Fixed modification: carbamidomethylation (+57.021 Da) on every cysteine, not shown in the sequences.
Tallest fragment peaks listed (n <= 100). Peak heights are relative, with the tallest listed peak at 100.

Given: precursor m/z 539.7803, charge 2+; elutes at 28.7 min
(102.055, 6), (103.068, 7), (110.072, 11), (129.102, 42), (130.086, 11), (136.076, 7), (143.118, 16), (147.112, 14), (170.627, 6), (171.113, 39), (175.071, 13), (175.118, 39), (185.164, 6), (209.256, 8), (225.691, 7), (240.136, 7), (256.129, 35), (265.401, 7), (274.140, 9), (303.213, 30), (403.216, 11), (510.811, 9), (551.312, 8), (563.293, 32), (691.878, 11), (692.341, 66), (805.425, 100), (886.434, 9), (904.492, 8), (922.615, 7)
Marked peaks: y6 = 805.425; y5 = 692.341; y1 = 175.118; b3-H2O = 256.129; y4 = 563.293; y2 = 303.213; b2 = 175.071; y6(2+) = 403.216; b3 = 274.140; b8-H2O = 886.434; y7 = 904.492; E immonium = 102.055
Top candidate: SSVLEMEKR [confident, 99%]
Molecular formula: C44H79N13O16S
Monoisotopic mass: 1077.5488 Da
Cleavages seen: 6 of 8
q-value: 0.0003
Order not shown by the fragments: M6-E7

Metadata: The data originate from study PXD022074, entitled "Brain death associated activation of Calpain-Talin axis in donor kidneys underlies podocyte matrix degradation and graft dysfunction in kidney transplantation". Origin (species): Homo sapiens. Sample conditions: run type: fraction series; material: kidney cortex biopsy, pooled; fraction: gel slice 20. Proteins were proteolysed with trypsin. Data acquired on Q Exactive HF.